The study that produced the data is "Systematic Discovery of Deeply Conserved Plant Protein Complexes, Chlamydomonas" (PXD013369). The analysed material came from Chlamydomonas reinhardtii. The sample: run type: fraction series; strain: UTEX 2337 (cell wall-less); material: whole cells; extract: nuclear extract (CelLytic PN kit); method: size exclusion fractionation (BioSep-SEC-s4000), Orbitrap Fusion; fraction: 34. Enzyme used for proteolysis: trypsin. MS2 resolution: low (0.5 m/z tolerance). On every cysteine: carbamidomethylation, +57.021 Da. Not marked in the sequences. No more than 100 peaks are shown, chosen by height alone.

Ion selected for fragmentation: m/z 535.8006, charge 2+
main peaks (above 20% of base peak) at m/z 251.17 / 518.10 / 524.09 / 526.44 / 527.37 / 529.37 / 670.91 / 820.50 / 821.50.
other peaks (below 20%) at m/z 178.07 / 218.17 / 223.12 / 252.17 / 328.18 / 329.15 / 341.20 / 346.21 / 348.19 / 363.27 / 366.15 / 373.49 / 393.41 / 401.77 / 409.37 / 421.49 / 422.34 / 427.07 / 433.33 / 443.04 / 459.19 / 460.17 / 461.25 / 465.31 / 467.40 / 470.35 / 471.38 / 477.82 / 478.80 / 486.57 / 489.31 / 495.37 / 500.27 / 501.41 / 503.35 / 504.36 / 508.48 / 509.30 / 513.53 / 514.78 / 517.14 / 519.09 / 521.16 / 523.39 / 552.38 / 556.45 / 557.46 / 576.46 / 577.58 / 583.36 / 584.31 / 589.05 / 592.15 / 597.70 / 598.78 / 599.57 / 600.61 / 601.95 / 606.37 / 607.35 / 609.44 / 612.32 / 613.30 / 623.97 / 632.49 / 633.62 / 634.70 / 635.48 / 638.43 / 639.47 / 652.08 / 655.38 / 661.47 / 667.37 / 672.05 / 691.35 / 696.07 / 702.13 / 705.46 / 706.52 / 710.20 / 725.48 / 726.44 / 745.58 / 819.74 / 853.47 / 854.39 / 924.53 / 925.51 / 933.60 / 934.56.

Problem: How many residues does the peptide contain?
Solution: Peptide length = 9 residues.

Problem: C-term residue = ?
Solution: K (lysine).

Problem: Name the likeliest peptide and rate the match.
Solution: HLDVFLQAK
Confidence: very high, 99%

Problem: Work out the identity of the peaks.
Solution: y2+ at 218.17, y3+ at 346.21, y5+ at 606.37, y6+ at 705.46, y7+ at 820.50, y8+ at 933.60, b2+ at 251.17, b3+ at 366.15, b4+ at 465.31, b5+ at 612.32, b6+ at 725.48, b7+ at 853.47, b8+ at 924.53, y3-H2O+ at 328.18, y3-NH3+ at 329.15, y7-H2O++ at 401.77, b3-H2O+ at 348.19, a2+ at 223.12, p-H2O++ at 526.44, y5+ M+1 at 607.35, b5+ M+1 at 613.30, y6+ M+1 at 706.52, b6+ M+1 at 726.44, y7+ M+1 at 821.50, b7+ M+1 at 854.39, b8+ M+1 at 925.51, y8+ M+1 at 934.56

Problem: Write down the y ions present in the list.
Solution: y2, y3, y5, y6, y7 and y8.

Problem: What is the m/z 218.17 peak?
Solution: m/z: 218.17 | Ion: y2+ | Description: the last 2 residues (AK), charge 1+

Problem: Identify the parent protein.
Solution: Uncharacterized protein (CHLRE_02g104550v5, A0A2K3E2J1), residues 470 to 478.

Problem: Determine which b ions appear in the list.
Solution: b2, b3, b4, b5, b6, b7 and b8.